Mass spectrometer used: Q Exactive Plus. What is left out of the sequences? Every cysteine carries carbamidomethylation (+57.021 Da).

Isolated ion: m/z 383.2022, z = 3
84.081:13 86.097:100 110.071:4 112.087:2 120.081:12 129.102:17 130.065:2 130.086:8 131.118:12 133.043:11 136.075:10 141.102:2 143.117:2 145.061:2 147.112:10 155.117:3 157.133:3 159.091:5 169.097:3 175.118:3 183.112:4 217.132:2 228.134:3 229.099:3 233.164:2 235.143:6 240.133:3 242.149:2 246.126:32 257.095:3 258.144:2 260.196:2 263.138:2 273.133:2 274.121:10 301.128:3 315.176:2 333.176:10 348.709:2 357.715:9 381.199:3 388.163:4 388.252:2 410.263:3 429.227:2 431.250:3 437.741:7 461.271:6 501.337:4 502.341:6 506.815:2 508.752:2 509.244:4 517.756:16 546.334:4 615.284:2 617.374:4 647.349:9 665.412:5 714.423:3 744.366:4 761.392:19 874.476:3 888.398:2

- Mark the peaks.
  84.081	imm K-NH3
86.097	imm L/I
129.102	y1-H2O+
130.086	y1-NH3+
133.043	imm C(cam)
147.112	y1+
159.091	imm W
228.134	internal LN
246.126	a2+
258.144	y2-H2O+
273.133	internal NW-CO
274.121	b2+
301.128	internal NW
315.176	internal WK
333.176	y3+
381.199	y6++
388.163	internal CLN
429.227	y7-NH3++
437.741	y7++
461.271	y4+
508.752	y8-H2O++
509.244	y8-NH3++
517.756	y8++
647.349	y5+
744.366	y6-NH3+
761.392	y6+
874.476	y7+

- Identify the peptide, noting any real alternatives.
  LCLNWKGEK (prob. 99%)

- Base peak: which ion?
  m/z 86.097 is labelled imm L/I, which refers to the immonium ion of leucine or isoleucine.

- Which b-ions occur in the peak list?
  b2.

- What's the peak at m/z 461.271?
  m/z 461.271 is labelled y4+, which refers to the last 4 residues (KGEK), charge 1+.